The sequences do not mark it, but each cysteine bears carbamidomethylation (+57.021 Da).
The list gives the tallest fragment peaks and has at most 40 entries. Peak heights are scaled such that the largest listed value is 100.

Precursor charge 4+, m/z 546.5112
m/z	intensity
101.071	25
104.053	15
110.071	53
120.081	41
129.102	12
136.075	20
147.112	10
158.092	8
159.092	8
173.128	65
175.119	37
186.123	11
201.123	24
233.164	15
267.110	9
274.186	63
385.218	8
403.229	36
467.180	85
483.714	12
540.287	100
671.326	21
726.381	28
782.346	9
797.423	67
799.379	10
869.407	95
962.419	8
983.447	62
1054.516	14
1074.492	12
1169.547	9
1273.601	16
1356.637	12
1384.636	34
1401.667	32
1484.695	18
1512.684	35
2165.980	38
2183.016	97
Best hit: SIFIVGVDNVSSQQMHEVR with a calcium ion in place of two protons (+37.947 Da) (unlocalised) - strong, 90%
Observed mass: 2182.016 Da
What each peak is:
101.071 immonium Q
104.053 immonium M
110.071 immonium H
120.081 immonium F
158.092 y1-NH3
173.128 a2
175.119 y1
201.123 b2
267.110 HE internal
274.186 y2
385.218 y3-H2O
403.229 y3
540.287 y4
671.326 y5
799.379 y6
869.407 b8
983.447 b9
1169.547 b11
1356.637 a13
1384.636 b13
1484.695 a14
1512.684 b14
2183.016 precursor

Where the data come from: The biological source of the sample is Saccharomycopsis capsularis. Recorded for this sample: strain: Y-17639; genotype: wild type; material: cells; medium: YM agar; time: 24 days; condition: sporulation. Digestion protease: trypsin. What were the spectra measured on? Q Exactive. Note that fragments of known charge are reported as if singly charged.